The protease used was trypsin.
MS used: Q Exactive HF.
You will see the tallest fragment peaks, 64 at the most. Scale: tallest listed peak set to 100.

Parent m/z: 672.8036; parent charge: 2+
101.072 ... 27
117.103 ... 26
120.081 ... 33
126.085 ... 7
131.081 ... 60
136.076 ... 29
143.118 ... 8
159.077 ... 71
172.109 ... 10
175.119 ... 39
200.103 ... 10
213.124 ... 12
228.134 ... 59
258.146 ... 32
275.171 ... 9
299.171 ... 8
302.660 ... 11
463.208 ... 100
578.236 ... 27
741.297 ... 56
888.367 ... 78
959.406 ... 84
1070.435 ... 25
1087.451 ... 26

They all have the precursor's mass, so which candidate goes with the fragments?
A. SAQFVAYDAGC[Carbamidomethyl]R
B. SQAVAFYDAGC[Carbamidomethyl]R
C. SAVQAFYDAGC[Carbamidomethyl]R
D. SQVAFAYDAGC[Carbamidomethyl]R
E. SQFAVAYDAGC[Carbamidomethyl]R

C - SAVQAFYDAGC[Carbamidomethyl]R.

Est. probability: 99%
Fragment annotation:
101.072,immonium Q
120.081,immonium F
131.081,a(2)
136.076,immonium Y
159.077,b(2)
172.109,internal QA-CO
175.119,y(1)
200.103,internal QA
228.134,internal VQ
258.146,b(3)
299.171,internal AVQ
463.208,y(4)
578.236,y(5)
741.297,y(6)
888.367,y(7)
959.406,y(8)
1070.435,y(9)-NH3